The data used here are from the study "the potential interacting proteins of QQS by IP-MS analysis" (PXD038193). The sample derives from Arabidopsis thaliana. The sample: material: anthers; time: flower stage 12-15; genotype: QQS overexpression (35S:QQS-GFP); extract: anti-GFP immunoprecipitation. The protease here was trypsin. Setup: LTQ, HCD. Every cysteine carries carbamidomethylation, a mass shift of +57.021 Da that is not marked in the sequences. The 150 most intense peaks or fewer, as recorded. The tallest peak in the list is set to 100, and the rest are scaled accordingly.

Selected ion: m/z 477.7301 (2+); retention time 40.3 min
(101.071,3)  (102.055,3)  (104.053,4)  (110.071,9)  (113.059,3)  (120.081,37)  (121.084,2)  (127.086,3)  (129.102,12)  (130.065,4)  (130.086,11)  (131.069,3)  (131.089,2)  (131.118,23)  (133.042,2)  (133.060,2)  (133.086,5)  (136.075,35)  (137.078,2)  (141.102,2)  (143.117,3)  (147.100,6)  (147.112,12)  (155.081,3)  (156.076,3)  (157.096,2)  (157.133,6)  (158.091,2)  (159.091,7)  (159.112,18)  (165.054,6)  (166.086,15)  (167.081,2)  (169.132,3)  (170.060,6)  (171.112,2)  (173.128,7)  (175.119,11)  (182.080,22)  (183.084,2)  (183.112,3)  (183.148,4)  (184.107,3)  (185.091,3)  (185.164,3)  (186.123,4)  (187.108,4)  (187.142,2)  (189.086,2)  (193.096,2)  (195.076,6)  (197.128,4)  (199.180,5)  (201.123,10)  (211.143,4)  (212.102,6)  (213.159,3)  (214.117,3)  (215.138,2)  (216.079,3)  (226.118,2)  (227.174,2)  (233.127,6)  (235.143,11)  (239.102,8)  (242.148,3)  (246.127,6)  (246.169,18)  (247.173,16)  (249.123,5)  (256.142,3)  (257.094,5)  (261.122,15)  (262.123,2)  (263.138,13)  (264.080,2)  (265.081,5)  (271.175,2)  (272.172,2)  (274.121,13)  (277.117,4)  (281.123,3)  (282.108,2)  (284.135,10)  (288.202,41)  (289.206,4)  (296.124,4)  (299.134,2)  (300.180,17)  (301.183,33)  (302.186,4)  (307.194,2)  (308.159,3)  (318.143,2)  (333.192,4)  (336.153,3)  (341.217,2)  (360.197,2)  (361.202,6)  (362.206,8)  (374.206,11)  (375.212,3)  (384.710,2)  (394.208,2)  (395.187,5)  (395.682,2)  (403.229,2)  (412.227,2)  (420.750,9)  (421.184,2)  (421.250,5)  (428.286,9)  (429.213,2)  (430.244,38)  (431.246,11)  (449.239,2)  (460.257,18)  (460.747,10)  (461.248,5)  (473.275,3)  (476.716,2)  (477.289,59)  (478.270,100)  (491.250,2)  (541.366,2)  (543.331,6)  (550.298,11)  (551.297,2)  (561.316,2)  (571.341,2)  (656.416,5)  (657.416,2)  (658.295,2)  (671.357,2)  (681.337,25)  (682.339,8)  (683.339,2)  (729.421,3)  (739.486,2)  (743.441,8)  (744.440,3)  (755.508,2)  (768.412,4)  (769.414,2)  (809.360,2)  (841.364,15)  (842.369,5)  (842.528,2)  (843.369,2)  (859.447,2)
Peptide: LCMFDLR (99%)
Mods: only the fixed ones
Formula: C41H67N11O11S2
Calculated monoisotopic mass: 953.4463 Da
Mass error: -0.7 ppm
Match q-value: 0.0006
Precursor neutral mass: 953.446 Da
Peaks accounted for:
175.119	y1
288.202	y2
403.229	y3
550.298	y4
681.337	y5
841.364	y6
421.184	y6^2
274.121	b2
158.091	y1-17
271.175	y2-17
246.127	a2
104.053	imm. M
120.081	imm. F
133.042	imm. C(cam)
121.084	imm. F 13C
289.206	y2 13C
551.297	y4 13C
682.339	y5 13C
683.339	y5 13C2
842.369	y6 13C
843.369	y6 13C2
Likely interfering peptide: NPSLLPWK (2+, m/z 477.77): y1 147.112, b2 212.102, b3 299.134, y2 333.192, y3 430.244, y4 543.331, y6 743.441